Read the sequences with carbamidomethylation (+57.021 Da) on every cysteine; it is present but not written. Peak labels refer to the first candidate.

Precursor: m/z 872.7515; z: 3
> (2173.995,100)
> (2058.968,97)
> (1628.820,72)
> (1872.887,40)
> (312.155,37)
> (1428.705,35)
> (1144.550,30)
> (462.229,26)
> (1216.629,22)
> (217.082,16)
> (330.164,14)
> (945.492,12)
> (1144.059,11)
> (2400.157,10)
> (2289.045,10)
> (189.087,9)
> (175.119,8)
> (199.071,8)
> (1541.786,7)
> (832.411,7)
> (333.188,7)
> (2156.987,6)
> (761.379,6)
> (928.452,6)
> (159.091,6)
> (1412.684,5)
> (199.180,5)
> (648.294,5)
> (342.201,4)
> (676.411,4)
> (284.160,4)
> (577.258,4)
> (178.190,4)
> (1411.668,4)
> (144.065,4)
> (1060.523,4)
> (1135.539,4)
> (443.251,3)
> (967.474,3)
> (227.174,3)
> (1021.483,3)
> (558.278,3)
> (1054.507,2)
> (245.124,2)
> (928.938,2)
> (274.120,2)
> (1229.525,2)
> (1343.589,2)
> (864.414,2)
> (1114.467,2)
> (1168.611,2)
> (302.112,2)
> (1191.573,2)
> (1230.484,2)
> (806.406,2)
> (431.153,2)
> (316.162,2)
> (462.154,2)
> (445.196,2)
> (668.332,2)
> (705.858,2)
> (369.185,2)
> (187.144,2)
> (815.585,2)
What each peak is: 2173.995: y19, 2058.968: y18, 1628.820: y15, 1872.887: y17, 312.155: b3-H2O, 1428.705: y13, 462.229: y4, 1216.629: y11, 217.082: b2, 330.164: b3, 945.492: y9, 2400.157: y21, 189.087: a2, 175.119: y1, 199.071: b2-H2O, 1541.786: y14, 832.411: y8, 333.188: y3, 2156.987: y19-NH3, 761.379: y7, 159.091: Imm-W, 199.180: IL-CO internal, 648.294: y6, 342.201: ILD internal, 577.258: y5, 1411.668: y13-NH3, 1060.523: y10, 1135.539: y20-NH3++, 443.251: b4, 227.174: IL internal, 1021.483: y18-NH3++, 558.278: b5, 245.124: y2-NH3, 274.120: DW-CO internal, 302.112: DW internal, 1191.573: y21-H2O++, 806.406: y15-NH3++, 431.153: DWE internal, 316.162: y3-NH3, 668.332: PDRDLA internal, 705.858: y13-H2O++, 369.185: PDR internal
Assignment: DTILDWEDSLPDRDLALADEASR [confident]
Mods: none
Chemical formula: C111H174N30O43
Calculated mass: 2615.2351 Da
Precursor mass error: -0.9 ppm
Intensity explained: 85%
Residues the ladder does not order: D1-T2, E7-D8, P11-D12, A21-S22

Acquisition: The sample: material: cells. enzyme=trypsin. Instrument used: Orbitrap Fusion Lumos.